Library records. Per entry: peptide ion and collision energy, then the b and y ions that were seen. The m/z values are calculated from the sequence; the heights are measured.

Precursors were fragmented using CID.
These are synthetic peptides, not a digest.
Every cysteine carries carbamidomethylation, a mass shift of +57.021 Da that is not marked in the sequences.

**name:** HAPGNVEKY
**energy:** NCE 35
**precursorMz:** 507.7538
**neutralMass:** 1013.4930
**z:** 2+
Ion m/z	norm. int.	ion
877.4414	80	y8
833.4265	70	b8
806.4043	999	y7
705.3315	470	b7
576.2889	140	b6
477.2205	30	b5
439.2187	50	y3
417.2169	20	b8 2+
403.7058	10	y7 2+
310.1761	90	y2
209.1033	539	b2
182.0812	40	y1

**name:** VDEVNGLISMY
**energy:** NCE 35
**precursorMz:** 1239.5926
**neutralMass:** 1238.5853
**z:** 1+
Ion m/z	norm. int.	ion
1058.5187	999	b10
1025.4972	30	y9
927.4782	749	b9
896.4546	40	y8
840.4462	809	b8
797.3862	190	y7
727.3621	250	b7
683.3433	150	y6
626.3218	100	y5
614.2780	20	b6
557.2566	30	b5
513.2377	60	y4
443.2137	20	b4
400.1537	20	y3

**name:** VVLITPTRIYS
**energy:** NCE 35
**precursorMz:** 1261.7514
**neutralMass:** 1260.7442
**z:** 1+
Ion m/z	norm. int.	ion
1162.6830	20	y10
1156.7089	999	b10
1063.6146	100	y9
993.6455	190	b9
950.5306	120	y8
880.5615	569	b8
837.4465	140	y7
736.3988	280	y6
639.3461	20	y5
623.4127	10	b6
538.2984	70	y4
526.3599	50	b5
425.3122	30	b4

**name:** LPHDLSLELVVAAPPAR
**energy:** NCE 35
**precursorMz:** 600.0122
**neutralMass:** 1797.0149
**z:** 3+
Ion m/z	norm. int.	ion
1117.6252	40	b10
1018.5568	30	b9
905.4727	20	b8
681.4042	150	y7
679.8876	999	b13 2+
644.3690	519	b12 2+
608.8505	70	b11 2+
582.3358	210	y6
559.3162	250	b10 2+
511.2987	260	y5
509.7820	60	b9 2+
440.2616	689	y4
341.2057	30	y7 2+
220.6344	20	y4 2+

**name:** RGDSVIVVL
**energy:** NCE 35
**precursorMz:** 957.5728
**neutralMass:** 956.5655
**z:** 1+
Ion m/z	norm. int.	ion
826.4781	999	b8
727.4097	629	b7
628.3413	250	b6
515.2573	100	b5
416.1888	90	b4
330.2387	20	y3
329.1568	639	b3

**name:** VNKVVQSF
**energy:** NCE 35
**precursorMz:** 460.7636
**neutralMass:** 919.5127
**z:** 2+
Ion m/z	norm. int.	ion
821.4516	258	y7
755.4410	516	b7
707.4086	596	y6
668.4090	999	b6
579.3137	370	y5
540.3504	951	b5
480.2453	290	y4
441.2820	451	b4
411.2294	64	y7 2+
381.1768	758	y3
378.2242	322	b7 2+
354.2080	32	y6 2+
342.2136	274	b3
334.7081	32	b6 2+
270.6788	32	b5 2+
253.1183	967	y2
214.1186	258	b2
166.0863	725	y1

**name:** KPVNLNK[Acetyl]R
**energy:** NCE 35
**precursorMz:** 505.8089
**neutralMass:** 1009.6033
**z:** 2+
Ion m/z	norm. int.	ion
882.5156	899	y7
836.4988	50	b7
785.4628	380	y6
686.3944	639	y5
666.3933	10	b6
572.3515	170	y4
552.3504	40	b5
459.2674	160	y3
441.7614	999	y7 2+
439.2664	20	b4
418.7531	20	b7 2+
393.2350	40	y6 2+
345.2245	130	y2
325.2234	70	b3
276.6788	10	b5 2+
226.1550	110	b2
175.1190	40	y1

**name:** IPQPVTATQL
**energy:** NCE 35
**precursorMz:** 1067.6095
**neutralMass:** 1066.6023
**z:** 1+
Ion m/z	norm. int.	ion
954.5255	360	y9
936.5149	859	b9
857.4727	210	y8
808.4564	270	b8
729.4141	999	y7
707.4086	380	b7
636.3715	130	b6
632.3614	20	y6
535.3239	320	b5
533.2930	80	y5
432.2453	20	y4
361.2082	10	y3
339.2027	20	b3

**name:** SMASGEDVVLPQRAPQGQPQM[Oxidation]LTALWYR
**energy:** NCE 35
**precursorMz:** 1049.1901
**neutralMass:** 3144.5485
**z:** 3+
Ion m/z	norm. int.	ion
1851.9017	10	b18
1723.8431	20	b17
1666.8218	10	b16
1607.7999	10	y13
1486.2257	30	b27 2+
1479.7413	20	y12
1464.2452	30	y26 2+
1441.7104	80	b14
1428.7267	50	y25 2+
1404.6940	70	b26 2+
1385.2107	70	y24 2+
1370.6732	40	b13
1356.7000	50	y23 2+
1311.6543	40	b25 2+
1294.6613	130	y10
1292.1787	120	y22 2+
1255.1123	70	b24 2+
1234.6652	40	y21 2+
1219.5938	30	b23 2+
1214.5721	40	b12
1197.6085	20	y9
1185.1310	100	y20 2+
1169.0699	10	b22 2+
1135.5968	430	y19 2+
1112.5280	20	b21 2+
1086.5135	30	b11
1079.0547	999	y18 2+
1069.5499	30	y8
1039.0103	40	b20 2+
1030.5283	190	y17 2+
989.4608	90	b10
966.4991	60	y16 2+
926.4545	130	b18 2+
922.5145	30	y7
888.4485	40	y15 2+
876.3768	70	b9
862.4252	30	b17 2+
852.9299	180	y14 2+
833.9145	10	b16 2+
809.4304	50	y6
804.4036	10	y13 2+
777.3083	50	b8
769.8852	20	b15 2+
721.3588	20	b14 2+
711.8635	20	y11 2+
708.3828	20	y5
678.2399	30	b7
647.8343	60	y10 2+
637.3456	20	y4
563.2130	20	b6
524.2616	30	y3
338.1823	10	y2